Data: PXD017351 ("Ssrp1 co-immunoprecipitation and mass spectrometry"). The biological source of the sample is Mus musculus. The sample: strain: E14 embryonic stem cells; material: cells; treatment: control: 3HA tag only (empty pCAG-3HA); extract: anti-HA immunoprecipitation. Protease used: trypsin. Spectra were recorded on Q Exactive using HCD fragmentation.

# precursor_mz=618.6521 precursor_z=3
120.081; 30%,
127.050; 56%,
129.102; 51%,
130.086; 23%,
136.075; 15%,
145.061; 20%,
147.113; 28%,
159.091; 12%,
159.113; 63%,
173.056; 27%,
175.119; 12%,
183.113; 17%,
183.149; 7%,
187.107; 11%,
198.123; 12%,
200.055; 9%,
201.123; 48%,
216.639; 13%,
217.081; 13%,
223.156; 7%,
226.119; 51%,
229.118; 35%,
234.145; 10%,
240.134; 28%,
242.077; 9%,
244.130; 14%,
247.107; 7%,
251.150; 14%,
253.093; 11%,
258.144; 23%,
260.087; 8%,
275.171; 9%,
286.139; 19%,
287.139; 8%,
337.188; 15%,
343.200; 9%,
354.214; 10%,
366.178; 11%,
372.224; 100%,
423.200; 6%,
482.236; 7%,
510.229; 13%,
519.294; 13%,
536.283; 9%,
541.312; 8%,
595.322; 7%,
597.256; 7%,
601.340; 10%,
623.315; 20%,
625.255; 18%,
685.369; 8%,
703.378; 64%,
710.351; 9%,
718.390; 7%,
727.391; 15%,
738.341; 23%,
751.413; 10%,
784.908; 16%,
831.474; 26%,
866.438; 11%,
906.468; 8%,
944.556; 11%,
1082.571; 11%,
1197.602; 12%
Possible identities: {"GDLDSGLDHLKPSFPQK": 0.99}
Chemical formula: C82H128N22O27
Explained intensity: 45%
Cleavages seen: 11 of 16
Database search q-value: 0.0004
Species: Mus musculus
Precursor neutral mass: 1852.934 Da
Residues the ladder does not order: G1-D2, S5-D8, P12-S13
Peak annotations: 120.081 [immonium F], 129.102 [y1-H2O], 130.086 [y1-NH3], 145.061 [a2], 147.113 [y1], 173.056 [b2], 242.077 [internal DSG-H2O], 258.144 [a3], 260.087 [internal DSG], 275.171 [y2], 286.139 [b3], 354.214 [y3-H2O], 366.178 [internal LDH], 372.224 [y3], 423.200 [internal GLDH], 519.294 [y4], 541.312 [y9^2], 685.369 [y6-H2O], 703.378 [y6], 718.390 [y13-H2O^2], 727.391 [y13^2], 784.908 [y14^2], 831.474 [y7], 944.556 [y8]